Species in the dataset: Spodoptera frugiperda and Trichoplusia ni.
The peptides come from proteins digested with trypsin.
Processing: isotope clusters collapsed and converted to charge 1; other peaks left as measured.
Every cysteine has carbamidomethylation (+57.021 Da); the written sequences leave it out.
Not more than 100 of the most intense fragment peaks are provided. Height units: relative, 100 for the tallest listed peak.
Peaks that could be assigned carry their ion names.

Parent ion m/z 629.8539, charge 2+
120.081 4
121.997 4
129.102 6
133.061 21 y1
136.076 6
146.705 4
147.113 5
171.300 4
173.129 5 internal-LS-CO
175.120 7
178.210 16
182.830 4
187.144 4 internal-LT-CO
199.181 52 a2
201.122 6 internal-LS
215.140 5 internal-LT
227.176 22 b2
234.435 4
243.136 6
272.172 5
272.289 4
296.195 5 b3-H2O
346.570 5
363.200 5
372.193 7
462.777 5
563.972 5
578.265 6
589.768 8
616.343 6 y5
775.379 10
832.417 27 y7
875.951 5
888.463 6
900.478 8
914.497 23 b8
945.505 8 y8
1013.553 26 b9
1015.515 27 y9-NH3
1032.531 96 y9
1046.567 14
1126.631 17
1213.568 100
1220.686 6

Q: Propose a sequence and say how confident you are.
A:
  LLSLTDRDVLN (0.99)

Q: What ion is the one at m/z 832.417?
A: For m/z 832.417, the assignment is y7: the last 7 residues (TDRDVLN), charge 1+.

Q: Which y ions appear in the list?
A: y1, y5, y7, y8 and y9.

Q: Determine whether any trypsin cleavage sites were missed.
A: Number missed: 1, directly after R7.

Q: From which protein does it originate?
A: Endoplasmin (LOC113506484, A0A7E5WWA9, Trichoplusia ni), residues 121 to 131.